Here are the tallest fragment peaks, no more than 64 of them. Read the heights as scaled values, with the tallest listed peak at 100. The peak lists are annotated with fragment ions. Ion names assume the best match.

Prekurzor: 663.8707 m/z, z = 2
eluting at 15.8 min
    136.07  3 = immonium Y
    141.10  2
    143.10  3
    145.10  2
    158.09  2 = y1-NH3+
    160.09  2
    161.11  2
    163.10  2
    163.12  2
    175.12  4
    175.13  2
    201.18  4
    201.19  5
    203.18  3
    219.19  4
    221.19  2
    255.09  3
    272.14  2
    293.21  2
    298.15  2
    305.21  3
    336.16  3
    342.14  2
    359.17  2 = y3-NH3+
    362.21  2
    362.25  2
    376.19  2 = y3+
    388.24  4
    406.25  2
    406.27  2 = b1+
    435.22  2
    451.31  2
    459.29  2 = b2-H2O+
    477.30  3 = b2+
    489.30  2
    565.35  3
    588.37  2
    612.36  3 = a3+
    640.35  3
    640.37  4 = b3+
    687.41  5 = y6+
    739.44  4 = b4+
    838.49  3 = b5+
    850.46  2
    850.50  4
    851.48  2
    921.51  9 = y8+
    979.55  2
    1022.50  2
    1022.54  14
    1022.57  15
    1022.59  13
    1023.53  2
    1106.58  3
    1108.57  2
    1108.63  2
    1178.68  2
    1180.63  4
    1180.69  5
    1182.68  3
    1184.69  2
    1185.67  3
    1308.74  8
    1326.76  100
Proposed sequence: (itraq8)-TAYVVLSNR - strong, 90%
Error: -25.7 ppm | Explained intensity: 14% | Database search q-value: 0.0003 | Precursor neutral mass: 1325.727 Da | Order not fixed by the main ion series: S7-R9

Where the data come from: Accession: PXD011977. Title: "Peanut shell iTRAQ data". Sample organism: Arachis hypogaea. Experimental condition: run type: fraction series; material: shell; extract: high-pH reversed-phase peptide fraction; itraq channels: mixed treatment conditions. Protease: trypsin. Instrument used: TripleTOF 5600.